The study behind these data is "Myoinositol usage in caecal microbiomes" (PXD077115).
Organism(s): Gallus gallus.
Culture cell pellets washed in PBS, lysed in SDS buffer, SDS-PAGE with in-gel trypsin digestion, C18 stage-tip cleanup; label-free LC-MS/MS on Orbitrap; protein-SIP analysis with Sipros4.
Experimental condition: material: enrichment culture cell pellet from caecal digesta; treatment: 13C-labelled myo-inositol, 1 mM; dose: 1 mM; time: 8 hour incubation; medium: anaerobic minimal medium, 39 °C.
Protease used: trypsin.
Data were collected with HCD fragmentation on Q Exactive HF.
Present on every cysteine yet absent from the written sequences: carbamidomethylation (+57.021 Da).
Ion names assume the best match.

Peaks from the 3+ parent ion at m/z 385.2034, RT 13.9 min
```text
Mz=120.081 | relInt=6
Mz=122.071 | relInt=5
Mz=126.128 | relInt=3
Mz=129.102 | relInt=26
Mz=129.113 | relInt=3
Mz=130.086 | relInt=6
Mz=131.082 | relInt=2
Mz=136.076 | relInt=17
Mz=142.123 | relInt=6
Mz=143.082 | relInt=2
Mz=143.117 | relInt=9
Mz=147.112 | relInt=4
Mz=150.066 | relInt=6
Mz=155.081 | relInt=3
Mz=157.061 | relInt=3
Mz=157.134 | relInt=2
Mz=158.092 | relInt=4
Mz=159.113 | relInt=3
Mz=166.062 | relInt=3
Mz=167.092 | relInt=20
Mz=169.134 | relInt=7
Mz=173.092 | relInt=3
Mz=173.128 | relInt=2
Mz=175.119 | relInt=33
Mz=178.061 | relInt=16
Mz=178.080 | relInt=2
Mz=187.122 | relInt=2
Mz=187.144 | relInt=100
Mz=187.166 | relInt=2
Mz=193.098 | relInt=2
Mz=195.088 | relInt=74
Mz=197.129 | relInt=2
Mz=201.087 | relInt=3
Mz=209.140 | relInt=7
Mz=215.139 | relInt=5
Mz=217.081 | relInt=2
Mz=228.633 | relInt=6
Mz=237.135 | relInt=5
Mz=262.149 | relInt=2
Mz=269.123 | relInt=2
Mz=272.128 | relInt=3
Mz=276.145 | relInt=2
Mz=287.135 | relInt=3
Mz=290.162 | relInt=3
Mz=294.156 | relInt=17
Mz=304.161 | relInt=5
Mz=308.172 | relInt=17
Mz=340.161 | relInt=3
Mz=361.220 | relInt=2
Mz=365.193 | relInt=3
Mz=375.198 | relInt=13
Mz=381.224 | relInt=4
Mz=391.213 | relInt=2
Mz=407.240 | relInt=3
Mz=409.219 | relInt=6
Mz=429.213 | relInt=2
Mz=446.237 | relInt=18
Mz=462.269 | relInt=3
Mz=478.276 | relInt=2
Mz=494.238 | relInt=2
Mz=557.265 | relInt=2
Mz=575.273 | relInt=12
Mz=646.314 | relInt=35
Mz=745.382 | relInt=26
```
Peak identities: 175.119 (y1 +R), 304.161 (y2 +E), 375.198 (y3 +A), 446.237 (y4 +A), 575.273 (y5 +E), 646.314 (y6 +A), 745.382 (y7 +V), 215.139 (b2 +TL), 409.219 (b4 +GH), 290.162 (b6++ +VA), 158.092 (y1-NH3), 287.135 (y2-NH3), 429.213 (y4-NH3), 557.265 (y5-H2O), 197.129 (b2-H2O), 391.213 (b4-H2O), 187.144 (a2), 381.224 (a4), 143.082 (internal AA), 167.092 (internal GH-CO), 173.092 (internal AE-CO), 195.088 (internal GH), 201.087 (internal AE), 209.140 (internal HV-CO), 237.135 (internal HV), 294.156 (internal GHV), 308.172 (internal LGH), 365.193 (internal GHVA), 407.240 (internal LGHV), 129.113 (immonium R)
Assignment: TLGHVAEAAER
How sure: 99%
Chemical formula: C48H80N16O17 | Calculated monoisotopic mass: 1152.5887 Da | Mass error: -0.3 ppm | Intensity explained: 72% | Backbone bonds with an ion: 8 of 10 | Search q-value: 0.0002 | Taxon: Gallus gallus